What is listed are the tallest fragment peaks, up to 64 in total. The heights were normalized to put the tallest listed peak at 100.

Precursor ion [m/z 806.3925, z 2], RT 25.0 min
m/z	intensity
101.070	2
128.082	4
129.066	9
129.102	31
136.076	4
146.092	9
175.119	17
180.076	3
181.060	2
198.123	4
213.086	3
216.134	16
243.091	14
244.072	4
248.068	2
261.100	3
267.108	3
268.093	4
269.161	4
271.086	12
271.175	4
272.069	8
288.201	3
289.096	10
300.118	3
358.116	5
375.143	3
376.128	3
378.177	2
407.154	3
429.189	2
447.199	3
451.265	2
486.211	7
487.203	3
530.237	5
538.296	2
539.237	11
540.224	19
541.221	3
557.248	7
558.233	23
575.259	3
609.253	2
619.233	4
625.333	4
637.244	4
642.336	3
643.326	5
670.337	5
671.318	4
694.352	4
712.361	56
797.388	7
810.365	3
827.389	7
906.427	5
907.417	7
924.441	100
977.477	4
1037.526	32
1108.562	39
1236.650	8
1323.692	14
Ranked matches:
  QC(+57.02)SKALPDSSSYIR - near certain, 99%
Molecular formula: C67H110N20O24S | Observed mass: 1610.770 Da | Order not shown by the fragments: Q1-C2
Fragment assignments: 175.119 y1 | 288.201 y2 | 451.265 y3 | 538.296 y4 | 625.333 y5 | 712.361 y6 | 827.389 y7 | 924.441 y8 | 1037.526 y9 | 1108.562 y10 | 1236.650 y11 | 1323.692 y12 | 289.096 b2 | 376.128 b3 | 575.259 b5 | 271.175 y2-NH3 | 694.352 y6-H2O | 810.365 y7-NH3 | 906.427 y8-H2O | 907.417 y8-NH3 | 271.086 b2-H2O | 272.069 b2-NH3 | 358.116 b3-H2O | 486.211 b4-H2O | 557.248 b5-H2O | 558.233 b5-NH3 | 670.337 b6-H2O | 671.318 b6-NH3 | 101.070 a1 | 261.100 a2 | 797.388 prec-H2O^2 | 198.123 internal-SK-H2O | 213.086 internal-PD | 216.134 internal-SK | 248.068 internal-C(+57.02)S | 300.118 internal-PDS | 447.199 internal-C(+57.02)SKA | 637.244 internal-PDSSSY | 136.076 imm Y

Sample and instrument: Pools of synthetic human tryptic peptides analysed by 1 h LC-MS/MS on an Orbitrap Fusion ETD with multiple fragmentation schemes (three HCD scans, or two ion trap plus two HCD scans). Conditions of this sample: run type: standard. Fragmentation: HCD. No biological sample was used; the peptides were synthesised.